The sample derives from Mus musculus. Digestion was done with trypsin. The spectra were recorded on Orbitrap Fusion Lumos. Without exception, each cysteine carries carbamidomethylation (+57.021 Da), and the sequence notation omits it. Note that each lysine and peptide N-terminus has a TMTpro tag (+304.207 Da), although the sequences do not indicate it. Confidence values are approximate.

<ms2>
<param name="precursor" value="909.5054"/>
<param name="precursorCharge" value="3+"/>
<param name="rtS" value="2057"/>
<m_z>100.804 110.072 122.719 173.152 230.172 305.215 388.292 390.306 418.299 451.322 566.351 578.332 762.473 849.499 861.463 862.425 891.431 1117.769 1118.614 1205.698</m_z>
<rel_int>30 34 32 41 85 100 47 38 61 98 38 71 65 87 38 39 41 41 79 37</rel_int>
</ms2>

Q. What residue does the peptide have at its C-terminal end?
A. Lysine [K].

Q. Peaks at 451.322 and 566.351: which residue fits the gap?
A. The separation is 115.029, consistent with aspartate (D) at residue mass 115.027.

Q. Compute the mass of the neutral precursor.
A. It comes to 2725.494 Da, via (m/z − 1.00728) × 3.

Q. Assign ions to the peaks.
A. y1 (451.322), y2 (566.351), y4 (762.473), y5 (849.499), y8 (1118.614), b1 (418.299), b2 (578.332), b5 (861.463), a1 (390.306), intact tag (305.215)

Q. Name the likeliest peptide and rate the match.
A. LCPADDSIKPGDSPVDK
Certainty: 99%

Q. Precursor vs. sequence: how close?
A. Referenced to the computed m/z of 909.4999, the error is +6.1 ppm.

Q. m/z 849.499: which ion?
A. The ion at m/z 849.499 is y5, corresponding to the last 5 residues (SPVDK), charge 1+.

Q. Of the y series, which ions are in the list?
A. y1, y2, y4, y5 and y8.